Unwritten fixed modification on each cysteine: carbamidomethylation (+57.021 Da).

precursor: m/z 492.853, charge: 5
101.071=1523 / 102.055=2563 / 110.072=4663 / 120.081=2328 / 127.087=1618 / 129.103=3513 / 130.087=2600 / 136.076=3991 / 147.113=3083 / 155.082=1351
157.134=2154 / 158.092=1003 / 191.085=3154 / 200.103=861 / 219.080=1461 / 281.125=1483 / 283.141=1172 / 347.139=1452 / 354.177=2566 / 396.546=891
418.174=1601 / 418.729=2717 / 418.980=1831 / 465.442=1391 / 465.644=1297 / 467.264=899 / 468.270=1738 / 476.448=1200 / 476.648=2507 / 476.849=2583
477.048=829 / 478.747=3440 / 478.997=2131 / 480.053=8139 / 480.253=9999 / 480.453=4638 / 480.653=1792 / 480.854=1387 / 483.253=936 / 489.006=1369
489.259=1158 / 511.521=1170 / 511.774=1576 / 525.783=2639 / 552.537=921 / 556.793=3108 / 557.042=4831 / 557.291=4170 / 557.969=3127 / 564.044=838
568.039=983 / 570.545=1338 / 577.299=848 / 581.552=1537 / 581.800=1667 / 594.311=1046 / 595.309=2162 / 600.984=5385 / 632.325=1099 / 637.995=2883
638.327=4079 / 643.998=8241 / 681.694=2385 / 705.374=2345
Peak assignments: [(147.113, "y1"), (468.270, "y7²⁺"), (525.783, "y8²⁺"), (594.311, "y9²⁺"), (396.546, "y9³⁺"), (557.969, "y13³⁺"), (600.984, "y14³⁺"), (643.998, "y15³⁺"), (681.694, "y16³⁺"), (705.374, "y17³⁺"), (219.080, "b2"), (347.139, "b3"), (418.174, "b4"), (129.103, "y1-H2O"), (130.087, "y1-NH3"), (155.082, "b2-CH4SO"), (283.141, "b3-CH4SO"), (354.177, "b4-CH4SO"), (467.264, "b5-CH4SO"), (191.085, "a2"), (480.053, "p-CH4SO⁵⁺"), (101.071, "immonium Q"), (102.055, "immonium E"), (110.072, "immonium H"), (136.076, "immonium Y"), (480.253, "p-CH4SO⁵⁺ 13C"), (480.453, "p-CH4SO⁵⁺ 13C2"), (480.653, "p-CH4SO⁵⁺ 13C3")]
Possible sequences:
- M[Oxidation]AQALEELRSQHDEQVRLYK (0.99)
Modifications: oxidation on M1; Elemental formula: C104H170N32O35S; Calculated monoisotopic mass: 2459.2227 Da; Matched intensity: 57%; Bond coverage: 10 of 19; Precursor neutral mass: 2459.229 Da; Stretches of unproven order: M1-A2, L8-Q11, E14-Y19

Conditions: This sample is of Homo sapiens origin. Sample details: method: Q Exactive, LC-MS/MS. Digested with trypsin. The fragmentation method was HCD.